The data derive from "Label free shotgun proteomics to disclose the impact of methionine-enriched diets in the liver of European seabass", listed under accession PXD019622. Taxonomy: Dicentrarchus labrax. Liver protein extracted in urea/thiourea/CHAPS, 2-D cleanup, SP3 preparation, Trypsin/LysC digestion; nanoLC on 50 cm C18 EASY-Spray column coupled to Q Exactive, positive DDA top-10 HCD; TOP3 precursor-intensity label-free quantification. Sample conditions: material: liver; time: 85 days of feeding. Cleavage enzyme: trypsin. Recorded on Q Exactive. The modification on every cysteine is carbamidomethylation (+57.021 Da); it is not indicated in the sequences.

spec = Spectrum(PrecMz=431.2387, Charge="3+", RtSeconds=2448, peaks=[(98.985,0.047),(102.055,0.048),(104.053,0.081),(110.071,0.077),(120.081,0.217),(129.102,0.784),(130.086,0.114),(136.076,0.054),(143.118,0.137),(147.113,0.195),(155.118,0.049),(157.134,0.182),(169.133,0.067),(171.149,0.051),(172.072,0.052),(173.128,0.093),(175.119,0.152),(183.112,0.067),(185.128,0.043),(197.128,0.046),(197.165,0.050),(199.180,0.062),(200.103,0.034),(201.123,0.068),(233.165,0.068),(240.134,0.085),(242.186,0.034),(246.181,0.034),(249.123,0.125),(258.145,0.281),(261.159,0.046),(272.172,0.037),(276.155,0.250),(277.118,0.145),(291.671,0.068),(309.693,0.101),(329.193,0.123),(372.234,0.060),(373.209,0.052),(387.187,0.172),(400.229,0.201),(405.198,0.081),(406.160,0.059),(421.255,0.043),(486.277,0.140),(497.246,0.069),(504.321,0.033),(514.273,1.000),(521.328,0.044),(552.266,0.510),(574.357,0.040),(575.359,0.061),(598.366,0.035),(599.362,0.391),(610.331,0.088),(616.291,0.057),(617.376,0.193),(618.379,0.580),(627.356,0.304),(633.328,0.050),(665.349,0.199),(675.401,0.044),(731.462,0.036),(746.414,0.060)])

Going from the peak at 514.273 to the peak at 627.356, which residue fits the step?
The residue mass of leucine or isoleucine (L/I) is 113.084, which matches the gap of 113.083.

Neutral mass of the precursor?
The calculation (m/z − 1.00728) × 3 returns 1290.694 Da.

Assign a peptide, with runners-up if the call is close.
RATANIIFEEK 0.99

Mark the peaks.
ion	m/z
b5	514.273
y1-H2O	129.102
y4	552.266
a6	599.362
b6	627.356
y2-H2O	258.145
y2	276.155
imm. F	120.081
b4	400.229
y5	665.349
y1	147.113
y3-H2O	387.187
internal FE	277.118
a5	486.277
internal FE-CO	249.123
b3	329.193
y1-NH3	130.086
b6-NH3	610.331
y3	405.198
b5-NH3	497.246
internal IF-CO	233.165
a4	372.234
internal FEE	406.160
imm. E	102.055
internal IF	261.159

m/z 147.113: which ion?
m/z 147.113, ion y1, the last residue (K), charge 1+.